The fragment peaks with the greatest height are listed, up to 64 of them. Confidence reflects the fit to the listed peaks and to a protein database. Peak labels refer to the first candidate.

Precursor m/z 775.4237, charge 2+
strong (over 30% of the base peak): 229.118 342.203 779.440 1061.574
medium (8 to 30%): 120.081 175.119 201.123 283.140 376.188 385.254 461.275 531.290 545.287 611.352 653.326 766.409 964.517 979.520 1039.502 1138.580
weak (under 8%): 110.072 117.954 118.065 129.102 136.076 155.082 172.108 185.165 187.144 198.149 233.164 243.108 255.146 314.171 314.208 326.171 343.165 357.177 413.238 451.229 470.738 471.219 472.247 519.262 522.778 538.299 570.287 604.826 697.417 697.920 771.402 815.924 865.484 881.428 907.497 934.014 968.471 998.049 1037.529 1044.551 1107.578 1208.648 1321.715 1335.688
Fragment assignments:
- 175.12: y1
- 385.25: y3
- 611.35: y5
- 779.44: y7
- 907.50: y8
- 964.52: y9
- 1061.57: y10
- 531.29: y10²⁺
- 1208.65: y11
- 604.83: y11²⁺
- 1321.72: y12
- 229.12: b2
- 342.20: b3
- 771.40: b7
- 1044.55: y10-NH3
- 522.78: y10-NH3²⁺
- 201.12: a2
- 314.21: a3
- 766.41: p-H2O²⁺
- 155.08: internal PG
- 283.14: internal PGQ
- 376.19: internal DLF
- 451.23: internal PGQPA
- 120.08: immonium F
Interpretation: IDLFPGQPAPEPIR, probability 0.99
Modified residues: none
Chemical formula: C72H112N18O20
Bond coverage: 9 of 13
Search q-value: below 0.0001
Protein: histidine kinase (Pden_2779, A1B5R9)
Stretches of unproven order: I1-D2, P8-A9, P10-E11, P12-I13

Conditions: Sample origin: Paracoccus denitrificans SD1. Sample conditions: material: cells. The digest was prepared with trypsin. Fragment spectra were generated by HCD and measured on Orbitrap Exploris 480.